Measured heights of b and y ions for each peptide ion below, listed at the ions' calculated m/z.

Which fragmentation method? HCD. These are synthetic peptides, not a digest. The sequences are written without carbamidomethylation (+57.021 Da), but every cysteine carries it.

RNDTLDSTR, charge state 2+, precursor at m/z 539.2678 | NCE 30
175.12 : 28% [y1]
363.20 : 100% [y3]
386.18 : 36% [b3]
600.31 : 7% [b5]
692.36 : 33% [y6]
715.34 : 98% [b6]
807.38 : 6% [y7]
903.42 : 17% [b8]
921.43 : 26% [y8]

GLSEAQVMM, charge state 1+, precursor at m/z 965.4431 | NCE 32
150.06 : 11% [y1]
171.11 : 34% [b2]
258.14 : 57% [b3]
281.10 : 57% [y2]
380.17 : 14% [y3]
387.19 : 54% [b4]
458.22 : 100% [b5]
508.23 : 18% [y4]
586.28 : 69% [b6]
685.35 : 80% [b7]
816.39 : 10% [b8]

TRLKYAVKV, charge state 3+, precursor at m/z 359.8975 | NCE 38
118.09 : 42% [y1]
246.18 : 98% [y2]
258.16 : 100% [b2]
331.70 : 14% [b5++]
345.25 : 12% [y3]
367.22 : 8% [b6++]
371.24 : 19% [b3]
416.29 : 11% [y4]
499.34 : 63% [b4]
662.40 : 12% [b5]
733.44 : 21% [b6]

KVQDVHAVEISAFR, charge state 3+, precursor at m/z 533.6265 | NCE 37
175.12 : 33% [y1]
228.17 : 5% [b2]
322.19 : 8% [y2]
354.20 : 97% [b6++]
356.23 : 4% [b3]
389.71 : 31% [b7++]
393.22 : 12% [y3]
411.23 : 2% [y7++]
439.25 : 6% [b8++]
471.26 : 19% [b4]
480.26 : 53% [y4]
503.77 : 9% [b9++]
515.28 : 23% [y9++]
564.81 : 4% [y10++]
570.32 : 50% [b5]
593.34 : 64% [y5]
622.33 : 5% [y11++]
686.35 : 4% [y12++]
707.38 : 13% [b6]
722.38 : 100% [y6]
735.89 : 6% [y13++]
778.42 : 8% [b7]
821.45 : 84% [y7]
877.49 : 2% [b8]
892.49 : 94% [y8]
1006.53 : 2% [b9]
1029.55 : 24% [y9]
1128.62 : 4% [y10]
1243.64 : 5% [y11]

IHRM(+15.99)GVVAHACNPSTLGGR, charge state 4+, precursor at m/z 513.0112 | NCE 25
175.12 : 4% [y1]
201.63 : 6% [y4++]
204.13 : 2% [b3++]
232.14 : 3% [y2]
251.15 : 4% [b2]
252.15 : 5% [y5++]
289.16 : 39% [y3]
344.19 : 21% [y7++]
355.69 : 6% [b6++]
402.25 : 34% [y4]
416.87 : 5% [b11+++]
440.74 : 3% [b8++]
454.89 : 44% [b12+++]
480.25 : 3% [y14+++]
487.24 : 8% [b13+++]
503.29 : 85% [y5]
516.25 : 9% [b14+++]
544.79 : 4% [b10++]
590.33 : 16% [y6]
600.30 : 8% [y17+++]
624.81 : 8% [b11++]
645.98 : 14% [y18+++]
681.83 : 100% [b12++]
687.38 : 17% [y7]
719.86 : 6% [y14++]
773.87 : 6% [b14++]
801.42 : 5% [y8]
824.40 : 5% [b15++]
880.48 : 2% [b8]

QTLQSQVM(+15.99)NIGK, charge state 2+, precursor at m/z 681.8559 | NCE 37
147.11 : 24% [y1]
204.13 : 100% [y2]
230.11 : 49% [b2]
317.22 : 30% [y3]
343.20 : 29% [b3]
431.26 : 38% [y4]
471.26 : 2% [b4]
558.29 : 3% [b5]
578.30 : 41% [y5]
677.37 : 24% [y6]
785.42 : 1% [b7]
805.42 : 9% [y7]
892.46 : 34% [y8]
1020.51 : 9% [y9]
1133.60 : 6% [y10]
1234.65 : 1% [y11]

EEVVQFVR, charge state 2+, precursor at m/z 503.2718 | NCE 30
175.12 : 78% [y1]
259.09 : 56% [b2]
274.19 : 14% [y2]
358.16 : 20% [b3]
421.26 : 60% [y3]
549.31 : 100% [y4]
648.38 : 57% [y5]
747.45 : 19% [y6]

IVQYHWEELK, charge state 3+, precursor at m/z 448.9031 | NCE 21
147.11 : 3% [y1]
213.16 : 21% [b2]
260.20 : 11% [y2]
321.17 : 1% [b5++]
341.22 : 2% [b3]
352.68 : 1% [y5++]
389.24 : 1% [y3]
414.21 : 1% [b6++]
421.21 : 5% [y6++]
478.73 : 1% [b7++]
502.75 : 14% [y7++]
518.28 : 2% [y4]
543.26 : 1% [b8++]
566.77 : 71% [y8++]
599.80 : 1% [b9++]
616.31 : 100% [y9++]
641.34 : 1% [b5]
704.36 : 7% [y5]
841.42 : 5% [y6]
956.46 : 1% [b7]
1004.48 : 4% [y7]
1085.51 : 1% [b8]

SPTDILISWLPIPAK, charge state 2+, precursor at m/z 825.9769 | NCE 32
147.11 : 12% [y1]
185.09 : 11% [b2]
218.15 : 7% [y2]
286.14 : 5% [b3]
315.20 : 100% [y3]
401.17 : 44% [b4]
428.29 : 3% [y4]
514.25 : 26% [b5]
525.34 : 42% [y5]
627.33 : 14% [b6]
638.42 : 9% [y6]
740.42 : 5% [b7]
824.50 : 6% [y7]
911.53 : 18% [y8]
1013.53 : 1% [b9]
1024.62 : 17% [y9]
1137.70 : 15% [y10]
1250.79 : 3% [y11]
1466.86 : 2% [y13]

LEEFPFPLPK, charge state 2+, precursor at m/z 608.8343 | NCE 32
147.11 : 13% [y1]
243.13 : 100% [b2]
244.17 : 56% [y2]
301.19 : 5% [y5++]
349.72 : 17% [y6++]
372.18 : 52% [b3]
454.30 : 57% [y4]
601.37 : 16% [y5]
698.42 : 96% [y6]
845.49 : 42% [y7]
974.53 : 49% [y8]
1103.58 : 13% [y9]